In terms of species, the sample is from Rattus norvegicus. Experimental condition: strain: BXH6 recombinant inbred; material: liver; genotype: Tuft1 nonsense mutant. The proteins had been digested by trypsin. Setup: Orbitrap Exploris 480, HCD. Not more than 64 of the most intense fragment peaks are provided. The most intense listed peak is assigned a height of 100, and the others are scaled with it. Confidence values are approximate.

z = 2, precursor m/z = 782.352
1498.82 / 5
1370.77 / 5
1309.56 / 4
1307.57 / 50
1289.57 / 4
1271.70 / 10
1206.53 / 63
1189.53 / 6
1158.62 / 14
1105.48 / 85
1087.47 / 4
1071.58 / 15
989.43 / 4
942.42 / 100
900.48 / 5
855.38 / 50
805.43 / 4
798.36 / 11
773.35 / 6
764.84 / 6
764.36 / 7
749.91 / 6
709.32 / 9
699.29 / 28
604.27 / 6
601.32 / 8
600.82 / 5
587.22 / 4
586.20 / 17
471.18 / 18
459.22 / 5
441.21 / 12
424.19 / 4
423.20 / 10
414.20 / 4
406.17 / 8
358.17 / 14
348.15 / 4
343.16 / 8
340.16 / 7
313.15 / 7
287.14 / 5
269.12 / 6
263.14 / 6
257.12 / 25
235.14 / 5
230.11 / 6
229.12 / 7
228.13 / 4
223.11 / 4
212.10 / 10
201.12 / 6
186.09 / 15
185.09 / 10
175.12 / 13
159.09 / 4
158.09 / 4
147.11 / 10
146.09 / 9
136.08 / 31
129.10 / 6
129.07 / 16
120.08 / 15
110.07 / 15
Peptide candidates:
1. AGQTTYSGVIDC[+45.9877]FR (near certain)
PTMs: methylthio (MMTS) blocking on C12 | Molecular formula: C66H102N18O22S2 | Monoisotopic mass: 1562.6857 Da | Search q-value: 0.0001 | Taxon: Rattus norvegicus | Precursor neutral mass: 1562.689 Da
Annotated peaks:
* 120.08 = immonium F
* 129.07 = b2
* 136.08 = immonium Y
* 158.09 = y1-NH3
* 175.12 = y1
* 186.09 = int GQ
* 212.10 = int QT-H2O
* 230.11 = int QT
* 257.12 = b3
* 269.12 = int GQT-H2O
* 287.14 = int GQT
* 340.16 = b4-H2O
* 358.17 = b4
* 441.21 = b5-H2O
* 459.22 = b5
* 471.18 = y3
* 604.27 = b6-H2O
* 699.29 = y5
* 709.32 = b7
* 773.35 = precursor-H2O++
* 798.36 = y6
* 855.38 = y7
* 942.42 = y8
* 1087.47 = y9-H2O
* 1105.48 = y9
* 1206.53 = y10
* 1289.57 = y11-H2O
* 1307.57 = y11